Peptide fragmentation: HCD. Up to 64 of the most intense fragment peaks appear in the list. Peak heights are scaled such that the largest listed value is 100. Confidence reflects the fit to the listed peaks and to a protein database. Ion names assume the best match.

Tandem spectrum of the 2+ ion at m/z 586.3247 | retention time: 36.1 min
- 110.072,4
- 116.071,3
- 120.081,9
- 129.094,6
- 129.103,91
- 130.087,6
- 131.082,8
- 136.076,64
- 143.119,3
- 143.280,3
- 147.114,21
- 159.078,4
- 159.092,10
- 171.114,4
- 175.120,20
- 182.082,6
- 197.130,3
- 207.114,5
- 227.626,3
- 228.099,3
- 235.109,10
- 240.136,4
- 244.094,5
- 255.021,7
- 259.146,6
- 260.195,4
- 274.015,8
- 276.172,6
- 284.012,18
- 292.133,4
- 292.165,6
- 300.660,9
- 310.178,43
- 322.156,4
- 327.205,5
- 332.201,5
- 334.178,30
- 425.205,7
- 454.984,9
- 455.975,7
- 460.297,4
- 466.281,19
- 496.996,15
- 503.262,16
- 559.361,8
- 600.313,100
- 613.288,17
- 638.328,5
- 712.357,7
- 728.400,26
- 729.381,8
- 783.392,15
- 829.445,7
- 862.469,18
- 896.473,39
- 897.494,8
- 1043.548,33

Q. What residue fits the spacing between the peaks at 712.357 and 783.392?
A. A residue mass of 71.037, that of alanine (A), matches the observed gap of 71.035.

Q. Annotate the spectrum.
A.
147.11 → y1
310.18 → y2
425.21 → y3
613.29 → y5
712.36 → y6
783.39 → y7
896.47 → y8
1043.55 → y9
276.17 → b2
460.30 → b4
559.36 → b5
862.47 → b8
129.10 → y1-H2O
130.09 → y1-NH3
292.17 → y2-H2O
259.15 → b2-NH3
332.20 → int(FLA)
120.08 → immonium F
136.08 → immonium Y

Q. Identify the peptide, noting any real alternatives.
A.
  KFLAVSTDYK 0.99

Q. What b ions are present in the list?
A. b2, b4, b5 and b8.

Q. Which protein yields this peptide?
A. NADH dehydrogenase [ubiquinone] 1 alpha subcomplex subunit 4-like 2 (NDUFA4L2, Q9NRX3), residues 69 to 78.

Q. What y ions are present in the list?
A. y1, y2, y3, y5, y6, y7, y8 and y9.